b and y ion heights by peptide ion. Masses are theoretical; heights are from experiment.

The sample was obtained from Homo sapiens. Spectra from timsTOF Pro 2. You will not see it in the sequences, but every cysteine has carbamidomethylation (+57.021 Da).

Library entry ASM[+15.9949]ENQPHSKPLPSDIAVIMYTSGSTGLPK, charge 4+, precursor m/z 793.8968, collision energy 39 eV
357.250|81 "y3"
571.282|69 "y11^2+"
602.351|60 "y6"
627.824|54 "y12^2+"
659.372|100 "y7"
677.256|46 "b6"
746.404|49 "y8"
760.862|75 "b14^2+"
818.375|55 "b15^2+"
847.452|66 "y9"
910.436|64 "b17^2+"
911.368|55 "b8"
959.970|61 "b18^2+"
975.516|32 "y19^2+"
1010.515|61 "y10"
1016.512|40 "b19^2+"
1082.032|66 "b20^2+"
1141.556|49 "y11"
1163.564|46 "b21^2+"
1254.640|59 "y12"

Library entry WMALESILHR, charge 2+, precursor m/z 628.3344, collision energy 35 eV
389.164|34 "b3"
538.346|57 "y4"
625.378|51 "y5"
754.421|47 "y6"
831.407|56 "b7"
867.505|100 "y7"
938.542|78 "y8"
944.491|34 "b8"
1069.582|75 "y9"

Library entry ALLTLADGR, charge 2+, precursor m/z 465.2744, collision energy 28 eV
232.140|31 "y2"
298.213|10 "b3"
347.167|55 "y3"
399.260|63 "b4"
418.204|22 "y4"
531.289|42 "y5"
632.336|57 "y6"
745.420|100 "y7"
858.504|30 "y8"

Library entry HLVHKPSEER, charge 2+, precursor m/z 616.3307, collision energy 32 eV
251.150|80 "b2"
350.219|100 "b3"
615.373|98 "b5"
617.289|79 "y5"
745.384|85 "y6"
882.443|80 "y7"
981.511|44 "y8"